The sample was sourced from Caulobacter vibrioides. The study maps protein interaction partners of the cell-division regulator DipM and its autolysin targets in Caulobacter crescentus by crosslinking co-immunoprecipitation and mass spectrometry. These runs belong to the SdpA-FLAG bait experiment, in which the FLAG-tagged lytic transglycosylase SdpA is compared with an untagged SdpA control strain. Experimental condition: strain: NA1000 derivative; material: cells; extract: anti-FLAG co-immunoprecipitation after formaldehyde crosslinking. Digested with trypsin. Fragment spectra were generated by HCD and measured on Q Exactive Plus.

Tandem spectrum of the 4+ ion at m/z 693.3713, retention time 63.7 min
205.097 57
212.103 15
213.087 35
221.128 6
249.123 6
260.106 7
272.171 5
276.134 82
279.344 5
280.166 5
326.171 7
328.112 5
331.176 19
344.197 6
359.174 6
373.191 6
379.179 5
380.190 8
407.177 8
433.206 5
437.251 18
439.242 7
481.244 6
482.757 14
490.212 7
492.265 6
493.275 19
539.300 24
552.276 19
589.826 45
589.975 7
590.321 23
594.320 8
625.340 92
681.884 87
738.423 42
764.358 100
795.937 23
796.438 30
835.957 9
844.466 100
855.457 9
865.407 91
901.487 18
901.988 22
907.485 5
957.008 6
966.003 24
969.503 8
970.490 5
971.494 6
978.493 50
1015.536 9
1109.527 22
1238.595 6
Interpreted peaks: 272.17 (y2 +PR) | 439.24 (y8(2+)) | 482.76 (y9(2+) +S) | 539.30 (y10(2+) +L) | 589.83 (y11(2+) +T) | 625.34 (y12(2+) +A) | 681.88 (y13(2+) +L) | 738.42 (y14(2+) +I) | 795.94 (y15(2+) +D) | 844.47 (y16(2+) +P) | 901.49 (y17(2+) +N) | 966.00 (y18(2+) +E) | 1015.54 (y19(2+) +V) | 212.10 (b3 +GGP) | 380.19 (b5 +PA) | 493.28 (b6 +L) | 594.32 (b7 +T) | 969.50 (b10 +FVE) | 835.96 (y16-17(2+)) | 957.01 (y18-18(2+)) | 213.09 (internal PD) | 221.13 (internal TF-28) | 249.12 (internal TF) | 326.17 (internal PDI) | 796.44 (y15(2+) M+1) | 901.99 (y17(2+) M+1)
Call: GGPPALTFVENPDILATLSASGPHRPR, probability 0.99
Precursor mass error: -0.0 ppm
Cleavages seen: 17 of 26
Species: Caulobacter vibrioides
Measured neutral mass: 2769.456 Da
Residues whose order the peaks leave open: G1-P3, P4-A5, A20-R25, P26-R27
Probably mixed in: FGAMLTPDDYVR (2+, m/z 692.83): 205.10 (b2) | 276.13 (b3) | 407.18 (b4) | 437.25 (y3) | 552.28 (y4) | 764.36 (y6) | 865.41 (y7) | 978.49 (y8) | 1109.53 (y9)